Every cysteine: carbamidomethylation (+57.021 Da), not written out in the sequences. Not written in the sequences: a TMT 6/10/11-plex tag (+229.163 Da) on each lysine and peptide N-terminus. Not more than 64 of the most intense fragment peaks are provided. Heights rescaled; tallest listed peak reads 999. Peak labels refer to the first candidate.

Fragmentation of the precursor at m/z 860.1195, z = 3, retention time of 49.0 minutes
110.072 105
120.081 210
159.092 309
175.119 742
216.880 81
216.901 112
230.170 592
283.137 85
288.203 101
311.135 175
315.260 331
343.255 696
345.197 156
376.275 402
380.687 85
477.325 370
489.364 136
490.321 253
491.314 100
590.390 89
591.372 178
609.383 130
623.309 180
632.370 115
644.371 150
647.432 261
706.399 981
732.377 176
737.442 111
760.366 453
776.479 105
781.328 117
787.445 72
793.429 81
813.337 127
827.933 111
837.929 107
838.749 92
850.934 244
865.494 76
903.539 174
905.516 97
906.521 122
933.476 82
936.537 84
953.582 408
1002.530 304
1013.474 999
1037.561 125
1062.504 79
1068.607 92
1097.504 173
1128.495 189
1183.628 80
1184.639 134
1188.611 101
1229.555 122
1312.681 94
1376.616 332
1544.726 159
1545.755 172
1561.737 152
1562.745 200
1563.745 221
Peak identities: b1 = 343.255; cleaved tag = 230.170; y1 = 376.275; y2 = 477.325; a1 = 315.260; imm. W = 159.092; b7 = 1002.530; y4 = 647.432; b11 = 1545.755; y5 = 776.479; b8 = 1188.611; y6 = 905.516; b5 = 787.445
Plausible peptides:
- LLDSESQWLEN[Deamidated]GAEEGITK | probable, 85%
- LLDSESQWLENGAEEGITK isolated at M+1 | outside chance, 10%
Modified residues: deamidation on N11; Molecular formula: C107[13C]8H182N24[15N]2O40; Theoretical neutral mass: 2577.3216 Da; Precursor mass error: +5.9 ppm; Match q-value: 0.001; Observed mass: 2577.337 Da; Order not fixed by the main ion series: L2-E5, S6-Q7, L9-N11, G12-A13, G16-I17

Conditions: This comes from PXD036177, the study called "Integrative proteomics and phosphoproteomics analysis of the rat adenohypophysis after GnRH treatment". The sample was sourced from Rattus norvegicus. Conditions of this sample: material: adenohypophysis; multiplexed conditions: negative control and GnRH (gonadorelin) treated. Digestion protease: trypsin. For these measurements the instrument was Q Exactive HF and fragmentation was done by HCD.